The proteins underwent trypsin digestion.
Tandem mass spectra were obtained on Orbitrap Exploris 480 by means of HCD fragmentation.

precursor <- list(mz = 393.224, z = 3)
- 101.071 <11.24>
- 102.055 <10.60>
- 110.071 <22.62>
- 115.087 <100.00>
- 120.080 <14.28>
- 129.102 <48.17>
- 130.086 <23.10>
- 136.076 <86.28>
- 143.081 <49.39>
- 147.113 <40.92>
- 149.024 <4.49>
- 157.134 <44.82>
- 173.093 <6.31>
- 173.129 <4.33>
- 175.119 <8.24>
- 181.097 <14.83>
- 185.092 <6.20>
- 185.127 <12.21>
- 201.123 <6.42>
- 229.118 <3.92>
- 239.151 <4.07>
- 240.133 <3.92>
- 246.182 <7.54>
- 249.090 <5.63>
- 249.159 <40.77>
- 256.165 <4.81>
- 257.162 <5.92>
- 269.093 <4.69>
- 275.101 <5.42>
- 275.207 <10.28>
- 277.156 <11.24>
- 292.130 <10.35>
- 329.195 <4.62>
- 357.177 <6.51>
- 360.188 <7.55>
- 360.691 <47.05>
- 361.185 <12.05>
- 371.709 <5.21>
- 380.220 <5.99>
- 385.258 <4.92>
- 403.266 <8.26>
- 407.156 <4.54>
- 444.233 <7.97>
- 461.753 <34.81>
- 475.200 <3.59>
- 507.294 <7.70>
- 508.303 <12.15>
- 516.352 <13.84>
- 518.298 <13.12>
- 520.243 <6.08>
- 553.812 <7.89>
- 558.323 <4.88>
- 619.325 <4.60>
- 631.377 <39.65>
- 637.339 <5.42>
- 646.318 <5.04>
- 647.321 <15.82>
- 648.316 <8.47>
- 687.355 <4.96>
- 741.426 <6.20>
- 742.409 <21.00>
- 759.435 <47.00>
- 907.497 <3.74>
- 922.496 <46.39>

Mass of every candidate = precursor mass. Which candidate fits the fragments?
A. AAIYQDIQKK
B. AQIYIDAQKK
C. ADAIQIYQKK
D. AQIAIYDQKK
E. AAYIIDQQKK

Answer: A, AAIYQDIQKK. b and y ions matched in the spectrum: 13 for A, 4 for B, 4 for C, 5 for D and 8 for E.

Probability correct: 99%
Identified fragments:
immonium Q 101.071
a2+ 115.087
y1-H2O+ 129.102
y1-NH3+ 130.086
immonium Y 136.076
b2+ 143.081
y1+ 147.113
internal-AI-CO 157.134
internal-AI 185.127
internal-DI-CO 201.123
internal-DI 229.118
internal-IY-CO 249.159
b3+ 256.165
internal-QK 257.162
y2+ 275.207
internal-IY 277.156
internal-YQ 292.130
internal-QDI 357.177
y6-NH3++ 371.709
y6++ 380.220
y3-H2O+ 385.258
y3+ 403.266
internal-YQD 407.156
y7++ 461.753
y4+ 516.352
y8++ 518.298
internal-IYQD 520.243
y9++ 553.812
y5+ 631.377
y6-H2O+ 741.426
y6-NH3+ 742.409
y6+ 759.435
y7+ 922.496